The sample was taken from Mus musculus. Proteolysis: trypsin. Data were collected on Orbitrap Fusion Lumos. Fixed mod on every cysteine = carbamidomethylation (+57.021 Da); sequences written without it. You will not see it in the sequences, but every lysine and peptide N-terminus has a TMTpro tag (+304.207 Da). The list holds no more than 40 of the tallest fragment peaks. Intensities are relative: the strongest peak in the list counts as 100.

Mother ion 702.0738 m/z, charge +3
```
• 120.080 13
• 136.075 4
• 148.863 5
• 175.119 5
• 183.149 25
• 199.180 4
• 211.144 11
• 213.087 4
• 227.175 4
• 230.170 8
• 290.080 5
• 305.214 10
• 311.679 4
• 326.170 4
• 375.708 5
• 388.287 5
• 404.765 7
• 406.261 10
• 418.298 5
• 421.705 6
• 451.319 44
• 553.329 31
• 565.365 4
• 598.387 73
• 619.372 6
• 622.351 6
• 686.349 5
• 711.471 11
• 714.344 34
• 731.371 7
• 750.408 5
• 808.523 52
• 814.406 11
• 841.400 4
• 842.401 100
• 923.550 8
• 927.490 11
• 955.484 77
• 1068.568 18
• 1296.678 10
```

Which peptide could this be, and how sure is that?
TFCQ(+0.98)LILDPIFK - high, 95%

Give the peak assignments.
  120.080 imm F
  183.149 internal PI-CO
  199.180 internal LI-CO
  211.144 internal PI
  213.087 internal DP
  227.175 internal LI
  290.080 internal CQ(+0.98)
  305.214 tag ion
  326.170 internal LDP
  404.765 y4 2+
  406.261 b1
  451.319 y1
  553.329 b2
  598.387 y2
  711.471 y3
  808.523 y4
  814.406 a4
  842.401 b4
  923.550 y5
  927.490 a5
  955.484 b5
  1068.568 b6
  1296.678 b8

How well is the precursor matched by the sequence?
The calculated m/z is 702.0718, so the error is +2.9 ppm.

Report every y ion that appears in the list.
y1, y2, y3, y4 and y5.

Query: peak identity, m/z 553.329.
Peak m/z 553.329 -> b2: the first 2 residues (TF), charge 1+.

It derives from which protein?
Elongation factor 2 (Eef2, P58252), residues 288 to 299.